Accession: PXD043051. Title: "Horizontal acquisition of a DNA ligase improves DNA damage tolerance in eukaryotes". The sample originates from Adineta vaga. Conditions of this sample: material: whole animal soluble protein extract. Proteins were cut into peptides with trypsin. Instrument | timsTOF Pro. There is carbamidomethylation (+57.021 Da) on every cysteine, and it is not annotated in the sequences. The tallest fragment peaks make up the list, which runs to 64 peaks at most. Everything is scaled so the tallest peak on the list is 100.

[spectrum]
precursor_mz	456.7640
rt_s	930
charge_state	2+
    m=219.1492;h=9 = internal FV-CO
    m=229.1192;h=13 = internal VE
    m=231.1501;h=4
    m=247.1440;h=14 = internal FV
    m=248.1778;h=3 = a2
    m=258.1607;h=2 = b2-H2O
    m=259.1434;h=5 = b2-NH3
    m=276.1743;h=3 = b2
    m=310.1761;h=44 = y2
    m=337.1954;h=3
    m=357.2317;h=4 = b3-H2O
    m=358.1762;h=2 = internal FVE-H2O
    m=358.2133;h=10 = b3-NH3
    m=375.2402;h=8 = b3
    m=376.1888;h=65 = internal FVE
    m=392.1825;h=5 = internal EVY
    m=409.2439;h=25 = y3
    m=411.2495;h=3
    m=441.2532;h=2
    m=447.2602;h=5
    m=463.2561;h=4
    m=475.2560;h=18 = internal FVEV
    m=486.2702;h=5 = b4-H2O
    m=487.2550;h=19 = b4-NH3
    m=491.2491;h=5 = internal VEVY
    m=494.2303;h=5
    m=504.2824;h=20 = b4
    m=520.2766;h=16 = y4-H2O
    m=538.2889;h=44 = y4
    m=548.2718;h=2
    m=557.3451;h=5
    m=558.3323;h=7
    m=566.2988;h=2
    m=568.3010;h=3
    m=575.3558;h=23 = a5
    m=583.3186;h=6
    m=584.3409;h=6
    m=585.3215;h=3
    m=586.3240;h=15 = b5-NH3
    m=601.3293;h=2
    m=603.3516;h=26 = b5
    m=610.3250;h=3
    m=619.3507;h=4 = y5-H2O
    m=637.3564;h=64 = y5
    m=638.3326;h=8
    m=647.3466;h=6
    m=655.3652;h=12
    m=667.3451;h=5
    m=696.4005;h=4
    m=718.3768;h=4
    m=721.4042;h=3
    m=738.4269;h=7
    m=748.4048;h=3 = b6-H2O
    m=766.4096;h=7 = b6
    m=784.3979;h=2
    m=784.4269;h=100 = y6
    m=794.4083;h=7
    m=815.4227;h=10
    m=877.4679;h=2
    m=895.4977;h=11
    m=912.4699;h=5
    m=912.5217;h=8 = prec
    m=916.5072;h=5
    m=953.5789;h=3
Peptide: KFVEVYK
Chance of being right: 99%
Formula: C45H69N9O11; Theoretical neutral mass: 911.5117 Da; Error: +2.0 ppm; Bond coverage: 6 of 6; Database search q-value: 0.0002; Neutral mass: 911.513 Da; Residues whose order the peaks leave open: none